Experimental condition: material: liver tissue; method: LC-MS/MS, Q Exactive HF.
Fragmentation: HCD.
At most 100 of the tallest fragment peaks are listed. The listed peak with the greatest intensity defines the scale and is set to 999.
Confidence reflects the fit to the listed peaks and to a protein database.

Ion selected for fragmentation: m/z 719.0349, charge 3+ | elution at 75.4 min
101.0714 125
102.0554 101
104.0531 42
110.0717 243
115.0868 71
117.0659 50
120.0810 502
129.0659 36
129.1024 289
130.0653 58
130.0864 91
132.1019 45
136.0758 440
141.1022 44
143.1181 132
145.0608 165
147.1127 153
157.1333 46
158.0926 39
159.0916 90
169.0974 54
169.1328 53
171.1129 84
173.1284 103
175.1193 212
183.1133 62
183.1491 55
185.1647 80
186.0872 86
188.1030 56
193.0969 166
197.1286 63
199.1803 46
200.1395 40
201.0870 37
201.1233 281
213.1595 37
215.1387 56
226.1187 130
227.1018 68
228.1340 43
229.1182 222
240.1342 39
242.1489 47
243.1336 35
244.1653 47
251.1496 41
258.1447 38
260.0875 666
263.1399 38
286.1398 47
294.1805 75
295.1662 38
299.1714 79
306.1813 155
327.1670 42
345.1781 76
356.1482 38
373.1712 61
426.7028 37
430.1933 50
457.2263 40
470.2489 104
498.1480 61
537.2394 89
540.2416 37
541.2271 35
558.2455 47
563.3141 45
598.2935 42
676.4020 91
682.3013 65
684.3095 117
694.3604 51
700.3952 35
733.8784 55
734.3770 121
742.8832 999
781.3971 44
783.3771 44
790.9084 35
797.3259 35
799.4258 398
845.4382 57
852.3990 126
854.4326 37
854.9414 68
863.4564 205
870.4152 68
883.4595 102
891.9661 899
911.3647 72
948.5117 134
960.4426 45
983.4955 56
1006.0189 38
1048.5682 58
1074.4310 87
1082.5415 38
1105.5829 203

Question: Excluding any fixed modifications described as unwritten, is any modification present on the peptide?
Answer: No, none.

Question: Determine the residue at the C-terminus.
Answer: Arginine, R.

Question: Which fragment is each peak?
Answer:
175.1193: y_1
470.2489: y_4
960.4426: y_8
694.3604: y_12 2+
742.8832: y_13 2+
799.4258: y_14 2+
863.4564: y_15 2+
891.9661: y_16 2+
948.5117: y_17 2+
1006.0189: y_18 2+
145.0608: b_2
260.0875: b_3
373.1712: b_4
430.1933: b_5
558.2455: b_6
158.0926: y_1-NH3
733.8784: y_13-H2O 2+
734.3770: y_13-NH3 2+
790.9084: y_14-NH3 2+
854.9414: y_15-NH3 2+
883.4595: y_16-NH3 2+
540.2416: b_6-H2O
541.2271: b_6-NH3
117.0659: a_2
345.1781: a_4
143.1181: int LG-CO
171.1129: int LG
186.0872: int GQ
201.1233: int DL-CO
229.1182: int DL
242.1489: int QL
286.1398: int GDL
299.1714: int LGQ
101.0714: immonium Q
102.0554: immonium E
110.0717: immonium H
120.0810: immonium F

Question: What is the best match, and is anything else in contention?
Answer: SGDLGQLPTGIRDFVEHSAR - confident

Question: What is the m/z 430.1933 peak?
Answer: Peak m/z 430.1933 -> b_5: the first 5 residues (SGDLG), charge 1+.

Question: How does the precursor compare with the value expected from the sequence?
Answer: The error is +0.5 ppm relative to the theoretical m/z of 719.0345.

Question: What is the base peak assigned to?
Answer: The ion at m/z 742.8832 is y_13 2+, corresponding to the last 13 residues (PTGIRDFVEHSAR), charge 2+.